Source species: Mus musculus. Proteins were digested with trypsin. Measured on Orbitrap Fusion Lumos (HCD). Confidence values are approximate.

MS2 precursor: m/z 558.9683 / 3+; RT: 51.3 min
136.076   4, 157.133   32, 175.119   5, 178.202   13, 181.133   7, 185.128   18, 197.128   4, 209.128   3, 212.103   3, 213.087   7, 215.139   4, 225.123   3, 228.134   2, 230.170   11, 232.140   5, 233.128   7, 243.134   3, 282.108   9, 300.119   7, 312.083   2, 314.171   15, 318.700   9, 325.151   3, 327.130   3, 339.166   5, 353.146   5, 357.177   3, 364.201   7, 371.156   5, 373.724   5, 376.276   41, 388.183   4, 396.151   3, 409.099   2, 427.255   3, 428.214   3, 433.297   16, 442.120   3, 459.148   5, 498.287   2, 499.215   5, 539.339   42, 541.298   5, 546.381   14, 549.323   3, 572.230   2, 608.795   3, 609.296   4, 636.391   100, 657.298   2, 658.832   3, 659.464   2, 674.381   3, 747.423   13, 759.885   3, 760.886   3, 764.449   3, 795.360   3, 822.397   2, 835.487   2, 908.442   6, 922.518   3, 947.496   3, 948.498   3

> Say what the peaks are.
376.276 [y1] | 539.339 [y2] | 636.391 [y3] | 318.700 [y3 2+] | 764.449 [y4] | 835.487 [y5] | 922.518 [y6] | 185.128 [b2] | 314.171 [b3] | 427.255 [b4] | 541.298 [b5] | 747.423 [y4-NH3] | 822.397 [b8-H2O] | 157.133 [a2] | 212.103 [internal NP] | 213.087 [internal PD] | 215.139 [internal IE-CO] | 225.123 [internal IE-H2O] | 228.134 [internal IN] | 243.134 [internal IE] | 282.108 [internal PDS-H2O] | 300.119 [internal PDS] | 327.130 [internal NPD] | 339.166 [internal EIN-H2O] | 357.177 [internal EIN] | 371.156 [internal PDSA] | 499.215 [internal PDSAQ] | 136.076 [Y immonium] | 230.170 [cleaved tag]

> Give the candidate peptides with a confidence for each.
AIEINPDSAQPYK[TMT6plex]
Assignment confidence: very high
Next best: none close

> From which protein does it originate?
Hsc70-interacting protein (St13, Q99L47), residues 173 to 185.

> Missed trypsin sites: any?
Zero missed sites.

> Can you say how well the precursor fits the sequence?
From the calculated m/z, 558.9682, an error of +0.2 ppm follows.